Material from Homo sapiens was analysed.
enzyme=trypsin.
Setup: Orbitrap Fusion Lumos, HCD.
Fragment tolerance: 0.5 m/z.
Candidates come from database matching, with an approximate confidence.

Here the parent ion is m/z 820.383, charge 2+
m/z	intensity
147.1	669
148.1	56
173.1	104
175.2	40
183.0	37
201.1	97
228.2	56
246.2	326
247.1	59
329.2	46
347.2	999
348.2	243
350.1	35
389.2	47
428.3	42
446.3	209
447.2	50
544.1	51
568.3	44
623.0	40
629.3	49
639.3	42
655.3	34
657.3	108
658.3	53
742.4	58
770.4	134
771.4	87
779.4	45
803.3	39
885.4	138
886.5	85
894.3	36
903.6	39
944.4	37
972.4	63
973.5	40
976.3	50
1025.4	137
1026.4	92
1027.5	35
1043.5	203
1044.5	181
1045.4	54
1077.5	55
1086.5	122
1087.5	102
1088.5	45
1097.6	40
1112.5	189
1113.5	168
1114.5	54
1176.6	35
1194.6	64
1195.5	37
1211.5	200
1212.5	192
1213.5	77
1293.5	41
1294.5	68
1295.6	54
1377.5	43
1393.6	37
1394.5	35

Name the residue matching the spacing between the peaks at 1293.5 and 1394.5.
A difference of 101.0 is observed; it matches threonine (T), residue mass 101.0.

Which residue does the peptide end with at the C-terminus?
Lysine, K.

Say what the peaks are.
{"147.1": "y1 +K", "246.2": "y2 +V", "347.2": "y3 +T", "446.3": "y4 +V", "657.3": "b6", "770.4": "b7 +I", "885.4": "b8 +D", "972.4": "b9 +S", "1043.5": "b10 +A", "1194.6": "b11 +C(triox)", "1293.5": "b12 +V", "1394.5": "b13 +T", "228.2": "y2-H2O", "329.2": "y3-H2O", "428.3": "y4-H2O", "639.3": "b6-H2O", "1025.4": "b10-H2O", "1176.6": "b11-H2O", "1377.5": "b13-NH3", "629.3": "a6", "742.4": "a7", "944.4": "a9", "447.2": "y4 13C", "658.3": "b6 13C", "886.5": "b8 13C", "973.5": "b9 13C", "1026.4": "b10-H2O 13C", "1195.5": "b11 13C"}

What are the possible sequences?
- FGISDHIDSAC(triox)VTVK, 90%

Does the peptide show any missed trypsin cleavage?
Missed cleavages: none.